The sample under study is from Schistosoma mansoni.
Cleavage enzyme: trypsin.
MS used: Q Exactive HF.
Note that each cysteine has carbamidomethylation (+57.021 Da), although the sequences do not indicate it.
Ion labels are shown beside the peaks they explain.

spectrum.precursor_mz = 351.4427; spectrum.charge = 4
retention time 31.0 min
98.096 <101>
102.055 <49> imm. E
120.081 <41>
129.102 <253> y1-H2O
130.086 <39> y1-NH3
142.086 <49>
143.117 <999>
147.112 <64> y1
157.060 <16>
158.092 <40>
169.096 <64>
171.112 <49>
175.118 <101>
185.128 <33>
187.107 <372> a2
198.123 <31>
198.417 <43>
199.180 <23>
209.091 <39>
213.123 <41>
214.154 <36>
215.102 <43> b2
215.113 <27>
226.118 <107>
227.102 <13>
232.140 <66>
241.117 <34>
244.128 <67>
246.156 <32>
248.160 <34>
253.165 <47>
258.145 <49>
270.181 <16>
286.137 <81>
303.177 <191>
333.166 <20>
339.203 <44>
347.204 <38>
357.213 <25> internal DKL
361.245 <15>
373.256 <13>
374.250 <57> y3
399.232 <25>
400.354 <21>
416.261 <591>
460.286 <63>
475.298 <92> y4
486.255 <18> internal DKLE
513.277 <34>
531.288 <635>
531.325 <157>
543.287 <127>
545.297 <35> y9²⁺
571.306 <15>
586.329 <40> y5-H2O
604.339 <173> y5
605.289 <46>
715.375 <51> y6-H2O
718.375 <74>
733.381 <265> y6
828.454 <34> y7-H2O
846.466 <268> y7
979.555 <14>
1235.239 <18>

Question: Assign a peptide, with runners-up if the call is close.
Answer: VDVDKLEETARK - 99%